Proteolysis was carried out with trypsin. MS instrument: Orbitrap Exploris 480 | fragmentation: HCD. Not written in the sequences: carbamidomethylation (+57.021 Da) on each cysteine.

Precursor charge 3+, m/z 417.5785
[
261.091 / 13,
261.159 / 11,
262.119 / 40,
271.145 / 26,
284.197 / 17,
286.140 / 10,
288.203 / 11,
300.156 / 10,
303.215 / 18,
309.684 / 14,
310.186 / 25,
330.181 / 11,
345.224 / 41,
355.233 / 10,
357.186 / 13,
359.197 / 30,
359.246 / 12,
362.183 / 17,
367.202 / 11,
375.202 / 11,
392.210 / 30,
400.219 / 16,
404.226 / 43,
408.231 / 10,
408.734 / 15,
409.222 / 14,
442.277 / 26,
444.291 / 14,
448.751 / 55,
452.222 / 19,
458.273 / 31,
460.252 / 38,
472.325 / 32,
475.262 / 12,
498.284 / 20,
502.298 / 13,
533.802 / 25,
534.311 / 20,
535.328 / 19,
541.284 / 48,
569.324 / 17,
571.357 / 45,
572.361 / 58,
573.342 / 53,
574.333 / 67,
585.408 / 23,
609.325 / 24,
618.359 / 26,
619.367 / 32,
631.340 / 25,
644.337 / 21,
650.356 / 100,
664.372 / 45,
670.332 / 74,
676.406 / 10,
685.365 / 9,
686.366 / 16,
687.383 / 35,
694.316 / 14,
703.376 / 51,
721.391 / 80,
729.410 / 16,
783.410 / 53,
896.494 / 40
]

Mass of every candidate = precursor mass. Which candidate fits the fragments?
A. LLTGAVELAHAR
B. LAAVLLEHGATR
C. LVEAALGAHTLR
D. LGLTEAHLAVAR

Selected: B, LAAVLLEHGATR.

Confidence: high
Fragment matches: 271.15 [y5^2], 284.20 [int(AVL)], 330.18 [y3-NH3], 355.23 [b4], 392.21 [y7^2], 404.23 [y4], 448.75 [y8^2], 498.28 [y9^2], 533.80 [y10^2], 541.28 [y5], 569.32 [y11^2], 670.33 [y6], 783.41 [y7], 896.49 [y8]